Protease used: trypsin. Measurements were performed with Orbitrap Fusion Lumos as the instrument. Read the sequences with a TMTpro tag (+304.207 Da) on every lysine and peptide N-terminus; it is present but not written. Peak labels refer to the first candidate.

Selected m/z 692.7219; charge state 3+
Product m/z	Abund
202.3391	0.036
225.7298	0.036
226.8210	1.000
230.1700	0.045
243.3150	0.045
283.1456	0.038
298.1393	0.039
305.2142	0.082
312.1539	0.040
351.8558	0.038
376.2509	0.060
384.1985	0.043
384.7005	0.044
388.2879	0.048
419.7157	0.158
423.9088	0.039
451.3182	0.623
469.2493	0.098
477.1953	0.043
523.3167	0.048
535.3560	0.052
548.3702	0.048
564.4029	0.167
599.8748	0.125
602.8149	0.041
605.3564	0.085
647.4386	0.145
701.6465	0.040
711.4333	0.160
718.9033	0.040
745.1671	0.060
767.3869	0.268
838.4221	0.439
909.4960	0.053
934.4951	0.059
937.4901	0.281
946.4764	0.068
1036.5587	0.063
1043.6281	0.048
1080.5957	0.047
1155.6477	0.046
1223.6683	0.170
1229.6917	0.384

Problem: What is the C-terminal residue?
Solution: K, that is, lysine.

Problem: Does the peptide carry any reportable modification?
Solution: Yes. Modification(s): oxidation on M11.

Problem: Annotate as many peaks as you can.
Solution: {"451.3182": "y1", "564.4029": "y2", "711.4333": "y3", "376.2509": "b1", "523.3167": "b2", "767.3869": "b4", "838.4221": "b5", "937.4901": "b6", "1036.5587": "b7", "647.4386": "y3-CH4SO", "909.4960": "a6", "305.2142": "cleaved tag"}

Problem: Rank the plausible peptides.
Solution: AFEDAVVDTLM[Oxidation]IK
Confidence: confident
Could also be: none in contention

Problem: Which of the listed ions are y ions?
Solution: y1, y2 and y3.

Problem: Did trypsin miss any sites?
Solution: None were missed.

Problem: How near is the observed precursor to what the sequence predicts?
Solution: Calculated m/z 692.7229 implies an error of -1.5 ppm.

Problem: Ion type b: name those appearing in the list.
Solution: b1, b2, b4, b5, b6 and b7.